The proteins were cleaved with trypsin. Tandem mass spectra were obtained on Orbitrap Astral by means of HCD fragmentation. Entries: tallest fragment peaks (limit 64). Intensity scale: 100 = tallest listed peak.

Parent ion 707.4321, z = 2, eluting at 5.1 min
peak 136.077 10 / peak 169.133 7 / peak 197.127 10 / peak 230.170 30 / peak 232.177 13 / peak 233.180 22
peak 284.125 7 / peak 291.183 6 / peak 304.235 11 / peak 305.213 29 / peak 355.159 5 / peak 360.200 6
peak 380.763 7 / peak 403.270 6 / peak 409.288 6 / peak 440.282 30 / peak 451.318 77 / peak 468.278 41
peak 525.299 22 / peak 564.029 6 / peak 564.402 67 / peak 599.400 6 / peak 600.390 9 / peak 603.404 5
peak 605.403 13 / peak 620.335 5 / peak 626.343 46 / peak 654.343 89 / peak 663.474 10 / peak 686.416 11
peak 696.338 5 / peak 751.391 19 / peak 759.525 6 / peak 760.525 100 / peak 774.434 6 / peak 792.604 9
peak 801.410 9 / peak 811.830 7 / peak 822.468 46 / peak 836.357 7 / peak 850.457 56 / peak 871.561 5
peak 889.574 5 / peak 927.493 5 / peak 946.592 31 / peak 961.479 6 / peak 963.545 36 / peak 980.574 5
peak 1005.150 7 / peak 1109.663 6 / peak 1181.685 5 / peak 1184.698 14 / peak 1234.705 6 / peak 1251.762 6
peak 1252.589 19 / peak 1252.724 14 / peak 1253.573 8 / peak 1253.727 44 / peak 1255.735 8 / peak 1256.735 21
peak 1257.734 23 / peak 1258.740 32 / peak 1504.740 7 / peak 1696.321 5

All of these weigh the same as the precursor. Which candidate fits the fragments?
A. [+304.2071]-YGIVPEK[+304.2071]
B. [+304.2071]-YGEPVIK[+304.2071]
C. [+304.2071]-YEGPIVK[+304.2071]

Option B.

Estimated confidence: almost certain, 99%
Assignments:
ion	m/z
immonium Y	136.077
PV-CO internal	169.133
PV internal	197.127
GEP internal	284.125
cleaved tag	305.213
y4²⁺	380.763
a1	440.282
y1	451.318
b1	468.278
b2	525.299
y2	564.402
a3	626.343
b3	654.343
y3	663.474
b4	751.391
y4	760.525
a5	822.468
b5	850.457
y5-H2O	871.561
y5	889.574
y6	946.592
b6	963.545